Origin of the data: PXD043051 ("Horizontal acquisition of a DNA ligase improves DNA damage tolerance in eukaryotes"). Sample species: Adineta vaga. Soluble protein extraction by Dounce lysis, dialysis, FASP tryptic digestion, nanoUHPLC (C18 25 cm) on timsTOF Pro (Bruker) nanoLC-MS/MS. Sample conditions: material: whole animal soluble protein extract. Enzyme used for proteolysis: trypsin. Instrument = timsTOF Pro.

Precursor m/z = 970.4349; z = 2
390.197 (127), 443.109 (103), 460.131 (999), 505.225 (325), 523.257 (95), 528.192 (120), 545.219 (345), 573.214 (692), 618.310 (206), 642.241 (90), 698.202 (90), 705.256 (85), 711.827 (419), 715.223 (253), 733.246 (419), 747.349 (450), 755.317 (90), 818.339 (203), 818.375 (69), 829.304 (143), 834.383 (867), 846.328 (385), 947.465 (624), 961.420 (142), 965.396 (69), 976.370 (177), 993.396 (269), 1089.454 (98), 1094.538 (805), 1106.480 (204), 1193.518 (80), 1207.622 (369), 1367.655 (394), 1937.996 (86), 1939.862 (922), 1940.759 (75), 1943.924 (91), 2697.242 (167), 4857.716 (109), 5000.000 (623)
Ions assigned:
390.197,y3 +NEK
505.225,y4 +D
618.310,y5 +I
747.349,y6 +E
834.383,y7 +S
947.465,y8 +L
1094.538,y9 +F
1207.622,y10 +L
1367.655,y11 +C(cam)
460.131,b4
573.214,b5 +I
733.246,b6 +C(cam)
846.328,b7 +L
993.396,b8 +F
1106.480,b9 +L
1193.518,b10 +S
443.109,b4-NH3
829.304,b7-NH3
976.370,b8-NH3
1089.454,b9-NH3
545.219,a5
705.256,a6
818.339,a7
961.420,prec-H2O^2+
1939.862,prec
Peptide candidates:
* NDDDIC(cam)LFLSEIDNEK: almost certain, 99%
Elemental formula: C81H126N20O33S
Calculated monoisotopic mass: 1938.8517 Da
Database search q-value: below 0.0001
Order not fixed by the main ion series: N1-D4, N14-K16